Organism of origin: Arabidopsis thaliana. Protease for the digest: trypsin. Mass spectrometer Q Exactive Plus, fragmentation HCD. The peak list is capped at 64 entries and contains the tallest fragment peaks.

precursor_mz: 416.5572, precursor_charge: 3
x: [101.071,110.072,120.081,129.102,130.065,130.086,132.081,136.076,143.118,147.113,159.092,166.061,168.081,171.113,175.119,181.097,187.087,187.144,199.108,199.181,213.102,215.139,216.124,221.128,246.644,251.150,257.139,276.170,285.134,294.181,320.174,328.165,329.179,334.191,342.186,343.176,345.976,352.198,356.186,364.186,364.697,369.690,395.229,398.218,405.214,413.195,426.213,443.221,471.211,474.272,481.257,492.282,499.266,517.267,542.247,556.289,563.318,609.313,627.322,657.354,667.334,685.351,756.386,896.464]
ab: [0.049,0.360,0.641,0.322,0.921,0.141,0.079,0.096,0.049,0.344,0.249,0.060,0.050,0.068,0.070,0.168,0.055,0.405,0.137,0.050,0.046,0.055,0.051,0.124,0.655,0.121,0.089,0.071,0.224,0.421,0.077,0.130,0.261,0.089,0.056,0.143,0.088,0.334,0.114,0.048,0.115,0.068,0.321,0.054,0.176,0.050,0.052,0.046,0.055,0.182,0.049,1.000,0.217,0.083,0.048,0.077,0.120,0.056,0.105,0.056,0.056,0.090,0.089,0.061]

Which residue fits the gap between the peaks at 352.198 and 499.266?
The difference is 147.068, which corresponds to phenylalanine (F), residue mass 147.068.

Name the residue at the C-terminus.
The residue is lysine (K).

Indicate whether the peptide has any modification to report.
Modifications to report: none.

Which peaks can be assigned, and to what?
immonium H: 110.072
immonium F: 120.081
y1-H2O: 129.102
y1-NH3: 130.086
y1: 147.113
immonium W: 159.092
PT-CO internal: 171.113
PT-H2O internal: 181.097
a2: 187.144
PT internal: 199.108
b2: 215.139
y4^2+: 246.644
IH internal: 251.150
HF-CO internal: 257.139
y2-H2O: 276.170
HF internal: 285.134
y2: 294.181
b3-H2O: 334.191
b5^2+: 343.176
b3: 352.198
b6-H2O^2+: 369.690
y3: 395.229
IHF internal: 398.218
HFW internal: 471.211
y4-H2O: 474.272
b4-H2O: 481.257
y4: 492.282
b4: 499.266
y8^2+: 517.267
HFWA internal: 542.247
y5: 563.318
a5: 657.354
b5-H2O: 667.334
b5: 685.351
b6: 756.386
y7: 896.464

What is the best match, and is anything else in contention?
TIHFWAPTFK, probability 0.99

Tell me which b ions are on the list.
b2, b3, b4, b5 and b6.

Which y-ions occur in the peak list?
y1, y2, y3, y4, y5, y7 and y8.

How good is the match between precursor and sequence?
From the calculated m/z, 416.5572, an error of -0.1 ppm follows.